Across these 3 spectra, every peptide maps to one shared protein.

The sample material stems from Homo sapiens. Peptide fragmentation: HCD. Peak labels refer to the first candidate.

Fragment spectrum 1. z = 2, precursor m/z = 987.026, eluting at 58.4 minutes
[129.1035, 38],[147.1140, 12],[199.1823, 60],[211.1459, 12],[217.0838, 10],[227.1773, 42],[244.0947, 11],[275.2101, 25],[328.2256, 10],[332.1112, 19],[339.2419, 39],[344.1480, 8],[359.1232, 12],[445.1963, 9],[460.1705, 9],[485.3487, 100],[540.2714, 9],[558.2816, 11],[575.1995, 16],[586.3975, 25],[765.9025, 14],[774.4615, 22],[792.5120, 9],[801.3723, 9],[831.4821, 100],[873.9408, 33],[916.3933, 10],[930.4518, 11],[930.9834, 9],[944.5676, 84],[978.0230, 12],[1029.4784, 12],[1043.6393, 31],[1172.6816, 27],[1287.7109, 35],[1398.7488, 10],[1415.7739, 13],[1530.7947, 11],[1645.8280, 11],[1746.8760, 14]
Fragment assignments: y1 +K (147.1140) | y2 +K (275.2101) | y4 +PL (485.3487) | y5 +T (586.3975) | y7 +GM (774.4615) | y8 +G (831.4821) | y9 +L (944.5676) | y10 +V (1043.6393) | y11 +E (1172.6816) | y12 +D (1287.7109) | y13 +Q (1415.7739) | y14 +D (1530.7947) | y14++ (765.9025) | y15 +D (1645.8280) | y16 +T (1746.8760) | y16++ (873.9408) | b2 +LL (227.1773) | b3 +T (328.2256) | b5 +DD (558.2816) | b7 +QD (801.3723) | b9 +EV (1029.4784) | y1-H2O (129.1035) | y13-NH3 (1398.7488) | b5-H2O (540.2714) | a2 (199.1823) | p-H2O++ (978.0230) | internal PL (211.1459) | internal TD (217.0838) | internal DQ (244.0947) | internal TDD (332.1112) | internal PLK (339.2419) | internal DEV (344.1480) | internal DDQ (359.1232) | internal LTDD (445.1963) | internal TDDQ (460.1705)
Proposed peptide: LLTDDQDEVLGGMTPLKK
Certainty: secure

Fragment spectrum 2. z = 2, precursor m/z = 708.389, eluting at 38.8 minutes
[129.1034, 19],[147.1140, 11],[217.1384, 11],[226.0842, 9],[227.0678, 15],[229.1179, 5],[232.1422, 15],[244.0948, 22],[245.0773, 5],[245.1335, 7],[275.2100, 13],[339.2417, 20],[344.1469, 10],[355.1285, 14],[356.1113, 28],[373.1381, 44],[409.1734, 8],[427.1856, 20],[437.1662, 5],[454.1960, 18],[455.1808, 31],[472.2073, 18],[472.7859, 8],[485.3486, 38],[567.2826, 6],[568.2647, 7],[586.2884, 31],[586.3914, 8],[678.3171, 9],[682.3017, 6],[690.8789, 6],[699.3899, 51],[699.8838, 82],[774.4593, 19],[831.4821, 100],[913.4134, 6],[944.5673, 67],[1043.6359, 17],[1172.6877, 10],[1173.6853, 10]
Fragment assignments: y1 +K (147.1140) | y2 +K (275.2100) | y4 +PL (485.3486) | y5 +T (586.3914) | y7 +GM (774.4593) | y8 +G (831.4821) | y9 +L (944.5673) | y9++ (472.7859) | y10 +V (1043.6359) | y11 +E (1172.6877) | b2 +QD (244.0948) | b3 +E (373.1381) | b4 +V (472.2073) | y1-H2O (129.1034) | b2-H2O (226.0842) | b2-NH3 (227.0678) | b3-H2O (355.1285) | b3-NH3 (356.1113) | b4-H2O (454.1960) | b4-NH3 (455.1808) | b5-H2O (567.2826) | b5-NH3 (568.2647) | b9-H2O (913.4134) | internal EV (229.1179) | internal DE (245.0773) | internal PLK (339.2417) | internal DEV (344.1469) | y11 iso1 (1173.6853)
Proposed peptide: QDEVLGGMTPLKK
Certainty: secure

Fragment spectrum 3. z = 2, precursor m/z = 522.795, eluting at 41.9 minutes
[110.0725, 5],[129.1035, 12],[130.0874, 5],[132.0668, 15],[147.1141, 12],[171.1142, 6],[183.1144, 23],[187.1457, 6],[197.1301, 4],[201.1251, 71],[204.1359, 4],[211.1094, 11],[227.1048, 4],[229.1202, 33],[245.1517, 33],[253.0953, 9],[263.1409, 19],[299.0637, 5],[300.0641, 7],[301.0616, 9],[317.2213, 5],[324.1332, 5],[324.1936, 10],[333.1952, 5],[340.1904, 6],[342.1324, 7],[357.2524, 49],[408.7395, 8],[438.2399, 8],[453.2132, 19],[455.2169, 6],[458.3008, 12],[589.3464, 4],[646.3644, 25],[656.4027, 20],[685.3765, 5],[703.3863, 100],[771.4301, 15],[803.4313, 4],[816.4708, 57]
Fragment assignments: y1 +K (147.1141) | y3 +PL (357.2524) | y4 +T (458.3008) | y5 +M (589.3464) | y6 +G (646.3644) | y7 +G (703.3863) | y8 +L (816.4708) | y8++ (408.7395) | b2 +EV (229.1202) | y1-H2O (129.1035) | y1-NH3 (130.0874) | y7-H2O (685.3765) | b2-H2O (211.1094) | b3-H2O (324.1936) | b5-H2O (438.2399) | a2 (201.1251) | internal LG (171.1142)
Proposed peptide: EVLGGMTPLK
Certainty: secure

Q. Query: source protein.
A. N-acetylglucosamine-6-sulfatase (GNS, P15586).

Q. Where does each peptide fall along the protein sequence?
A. LLTDDQDEVLGGMTPLKK (52-69), QDEVLGGMTPLKK (57-69), EVLGGMTPLK (59-68).

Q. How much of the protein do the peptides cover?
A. The peptides include 18 of the 552 residues of the protein (3%).